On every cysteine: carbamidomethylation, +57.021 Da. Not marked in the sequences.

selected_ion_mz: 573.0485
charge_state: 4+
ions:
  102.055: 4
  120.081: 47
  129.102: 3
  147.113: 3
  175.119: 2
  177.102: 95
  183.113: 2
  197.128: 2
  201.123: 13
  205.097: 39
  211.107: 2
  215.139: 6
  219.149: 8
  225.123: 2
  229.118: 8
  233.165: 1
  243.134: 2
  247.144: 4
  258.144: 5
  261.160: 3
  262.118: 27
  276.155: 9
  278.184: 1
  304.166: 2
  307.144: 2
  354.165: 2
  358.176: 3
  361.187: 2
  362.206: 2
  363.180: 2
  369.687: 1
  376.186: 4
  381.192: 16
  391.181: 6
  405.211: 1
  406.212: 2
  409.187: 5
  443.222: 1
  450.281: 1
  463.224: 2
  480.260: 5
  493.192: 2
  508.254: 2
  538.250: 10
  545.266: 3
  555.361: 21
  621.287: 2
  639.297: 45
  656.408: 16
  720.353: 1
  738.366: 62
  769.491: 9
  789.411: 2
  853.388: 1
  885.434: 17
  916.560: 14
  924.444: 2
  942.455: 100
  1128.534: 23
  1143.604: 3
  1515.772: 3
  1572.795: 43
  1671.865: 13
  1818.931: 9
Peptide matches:
1. ELEVFVGGLDRDAVEEDLKR [probable]
PTMs: none | Calculated monoisotopic mass: 2288.1648 Da | Mass error: +0.0 ppm | Intensity explained: 19% | Backbone bonds with an ion: 8 of 19 | Measured neutral mass: 2288.165 Da | Residues the ladder does not order: E1-L2, E3-V4, G8-D12, A13-V14, E15-K19
Peak assignments:
| m/z | ion |
|---|---|
| 102.06 | a1 |
| 120.08 | imm(F) |
| 175.12 | y1 |
| 215.14 | a2 |
| 225.12 | b2-H2O |
| 243.13 | b2 |
| 354.17 | b3-H2O |
| 480.26 | y8(2+) |
| 789.41 | y6 |
| 1515.77 | y13 |
| 1572.80 | y14 |
| 1671.87 | y15 |
| 1818.93 | y16 |

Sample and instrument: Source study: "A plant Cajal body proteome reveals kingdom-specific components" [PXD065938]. Species sampled: Nicotiana benthamiana. Recorded for this sample: material: leaf nuclear fractions and isolated Cajal bodies; extract: fluorescence-activated sorted nuclei and particles, crosslink reversed; method: label-free, Orbitrap Exploris 480, top20 HCD; pooled peak list. The proteins had been digested by trypsin. These are deconvoluted peaks, so an ion of higher charge, the precursor included, can appear at its 1+ m/z.